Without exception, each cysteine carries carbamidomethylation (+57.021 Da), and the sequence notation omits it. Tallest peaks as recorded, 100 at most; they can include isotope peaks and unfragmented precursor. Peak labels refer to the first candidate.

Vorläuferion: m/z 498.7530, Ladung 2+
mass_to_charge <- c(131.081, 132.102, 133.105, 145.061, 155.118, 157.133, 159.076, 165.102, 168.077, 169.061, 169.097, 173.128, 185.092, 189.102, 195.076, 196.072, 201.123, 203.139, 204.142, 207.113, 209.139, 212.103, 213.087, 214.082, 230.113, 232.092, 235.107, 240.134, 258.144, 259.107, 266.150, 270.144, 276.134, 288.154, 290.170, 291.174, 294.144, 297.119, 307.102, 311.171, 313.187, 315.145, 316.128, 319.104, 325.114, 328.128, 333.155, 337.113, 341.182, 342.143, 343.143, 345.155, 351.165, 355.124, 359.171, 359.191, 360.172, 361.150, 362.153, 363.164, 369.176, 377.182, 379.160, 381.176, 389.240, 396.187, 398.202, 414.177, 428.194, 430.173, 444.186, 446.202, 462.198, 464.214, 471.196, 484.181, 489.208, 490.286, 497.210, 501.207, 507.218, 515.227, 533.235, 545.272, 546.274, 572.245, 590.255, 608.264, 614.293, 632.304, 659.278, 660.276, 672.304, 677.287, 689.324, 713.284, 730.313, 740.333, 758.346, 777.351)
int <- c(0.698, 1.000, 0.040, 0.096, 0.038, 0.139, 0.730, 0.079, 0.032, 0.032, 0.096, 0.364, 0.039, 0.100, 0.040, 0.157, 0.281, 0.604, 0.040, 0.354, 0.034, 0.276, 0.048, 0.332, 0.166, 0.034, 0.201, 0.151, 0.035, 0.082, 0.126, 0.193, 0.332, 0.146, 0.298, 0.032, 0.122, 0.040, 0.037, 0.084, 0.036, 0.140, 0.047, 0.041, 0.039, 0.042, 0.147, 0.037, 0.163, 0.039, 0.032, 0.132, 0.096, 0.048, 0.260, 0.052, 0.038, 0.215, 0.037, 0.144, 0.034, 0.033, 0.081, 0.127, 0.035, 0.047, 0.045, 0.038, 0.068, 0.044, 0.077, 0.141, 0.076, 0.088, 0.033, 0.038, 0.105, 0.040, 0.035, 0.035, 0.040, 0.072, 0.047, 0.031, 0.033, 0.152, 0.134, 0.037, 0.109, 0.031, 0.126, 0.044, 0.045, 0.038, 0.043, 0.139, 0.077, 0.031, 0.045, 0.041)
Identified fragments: 132.102 [y1]; 203.139 [y2]; 290.170 [y3]; 389.240 [y4]; 490.286 [y5]; 145.061 [b2]; 232.092 [b3]; 379.160 [b4]; 507.218 [b5]; 608.264 [b6]; 214.082 [b3-H2O]; 361.150 [b4-H2O]; 489.208 [b5-H2O]; 590.255 [b6-H2O]; 689.324 [b7-H2O]; 351.165 [a4]; 240.134 [internal-VSA-H2O]; 258.144 [internal-VSA]; 270.144 [internal-TVS-H2O]; 288.154 [internal-TVS]; 345.155 [internal-SFQ-H2O]; 359.171 [internal-FQT-H2O]; 359.191 [internal-TVSA]; 363.164 [internal-SFQ]; 377.182 [internal-FQT]; 464.214 [internal-SFQT]; 133.105 [y1 13C]; 204.142 [y2 13C]; 291.174 [y3 13C]; 360.172 [internal-FQT-H2O 13C]; 362.153 [b4-H2O 13C]
Possible sequences:
- GSSFQTVSAL (confidence 99%)
Modifications: none; Precursor mass error: -0.9 ppm; Bonds covered: 8 of 9; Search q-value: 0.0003; Precursor neutral mass: 995.491 Da; Termini: one end was not made by the enzyme; Order not fixed by the main ion series: G1-S2

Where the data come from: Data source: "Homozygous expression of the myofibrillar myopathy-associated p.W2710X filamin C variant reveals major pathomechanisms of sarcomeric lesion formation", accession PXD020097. Biological source: Mus musculus. Proteolytic enzyme: trypsin. Spectrometer: Q Exactive.